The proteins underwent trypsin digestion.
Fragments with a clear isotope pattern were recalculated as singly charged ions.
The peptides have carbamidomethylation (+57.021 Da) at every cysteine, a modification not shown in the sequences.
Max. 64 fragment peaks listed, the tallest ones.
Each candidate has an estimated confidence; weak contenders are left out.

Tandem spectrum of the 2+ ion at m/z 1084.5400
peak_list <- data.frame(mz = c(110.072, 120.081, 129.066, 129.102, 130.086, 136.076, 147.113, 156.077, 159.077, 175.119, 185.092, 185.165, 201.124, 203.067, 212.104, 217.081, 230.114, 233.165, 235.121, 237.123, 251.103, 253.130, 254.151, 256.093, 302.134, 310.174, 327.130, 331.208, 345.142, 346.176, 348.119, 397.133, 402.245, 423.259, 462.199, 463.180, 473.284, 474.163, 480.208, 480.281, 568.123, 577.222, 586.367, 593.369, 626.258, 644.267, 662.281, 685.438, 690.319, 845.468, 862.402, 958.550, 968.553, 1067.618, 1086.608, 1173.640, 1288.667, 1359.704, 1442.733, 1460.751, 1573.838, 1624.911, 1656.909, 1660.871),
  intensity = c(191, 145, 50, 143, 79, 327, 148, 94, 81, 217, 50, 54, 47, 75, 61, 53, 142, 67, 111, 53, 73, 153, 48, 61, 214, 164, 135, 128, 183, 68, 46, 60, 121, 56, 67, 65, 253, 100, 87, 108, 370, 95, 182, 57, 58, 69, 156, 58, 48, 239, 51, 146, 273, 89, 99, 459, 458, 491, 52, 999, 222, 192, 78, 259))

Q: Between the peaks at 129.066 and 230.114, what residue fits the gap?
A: The distance between the peaks is 101.048, which fits the residue mass of threonine (T), 101.048.

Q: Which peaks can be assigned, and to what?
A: b2+ (129.066); immonium Y (136.076); int(GT) (159.077); y1+ (175.119); int(SI) (201.124); int(DS) (203.067); b3-H2O+ (212.104); int(TD) (217.081); b3+ (230.114); int(YS) (251.103); b4-H2O+ (327.130); y3+ (331.208); b4+ (345.142); y4+ (402.245); y5+ (473.284); b6-H2O+ (577.222); y6+ (586.367); y7+ (685.438); y8+ (845.468); y9+ (958.550); y10+ (1086.608); y11+ (1173.640); y12+ (1288.667); y13+ (1359.704); y14-H2O+ (1442.733); y14+ (1460.751); y15+ (1573.838); y16+ (1660.871)

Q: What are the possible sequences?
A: AGTDYSITADSQICVIAAGVR, 99%